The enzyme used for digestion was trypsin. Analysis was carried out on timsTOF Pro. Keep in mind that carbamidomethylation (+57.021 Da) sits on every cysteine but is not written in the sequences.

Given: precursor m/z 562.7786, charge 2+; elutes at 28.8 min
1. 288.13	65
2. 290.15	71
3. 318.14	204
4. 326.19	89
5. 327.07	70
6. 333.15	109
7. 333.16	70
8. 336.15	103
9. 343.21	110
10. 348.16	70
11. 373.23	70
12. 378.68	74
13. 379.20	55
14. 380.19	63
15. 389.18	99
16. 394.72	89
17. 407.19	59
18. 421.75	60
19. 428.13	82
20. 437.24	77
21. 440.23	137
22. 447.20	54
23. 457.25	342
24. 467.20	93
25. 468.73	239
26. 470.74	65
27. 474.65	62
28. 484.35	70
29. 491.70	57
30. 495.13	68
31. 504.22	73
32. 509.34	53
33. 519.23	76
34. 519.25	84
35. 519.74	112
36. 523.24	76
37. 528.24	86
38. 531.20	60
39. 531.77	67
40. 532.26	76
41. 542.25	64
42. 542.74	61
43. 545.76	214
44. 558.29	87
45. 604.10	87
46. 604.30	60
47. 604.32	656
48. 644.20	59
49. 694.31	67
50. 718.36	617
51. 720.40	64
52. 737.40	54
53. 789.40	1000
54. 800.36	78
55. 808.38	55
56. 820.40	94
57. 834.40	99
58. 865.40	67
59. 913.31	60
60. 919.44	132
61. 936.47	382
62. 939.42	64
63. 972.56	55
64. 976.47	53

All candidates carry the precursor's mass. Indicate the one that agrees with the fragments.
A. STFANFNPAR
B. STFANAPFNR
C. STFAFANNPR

Result: A, STFANFNPAR. A count of matched b and y ions gives 9 for A, 7 for B and 6 for C.

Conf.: 99%
Ion assignments: 343.21 y3, 457.25 y4, 604.32 y5, 718.36 y6, 789.40 y7, 936.47 y8, 468.73 y8++, 336.15 b3, 407.19 b4, 440.23 y4-NH3, 919.44 y8-NH3, 318.14 b3-H2O, 389.18 b4-H2O, 504.22 b5-NH3, 333.15 int. FAN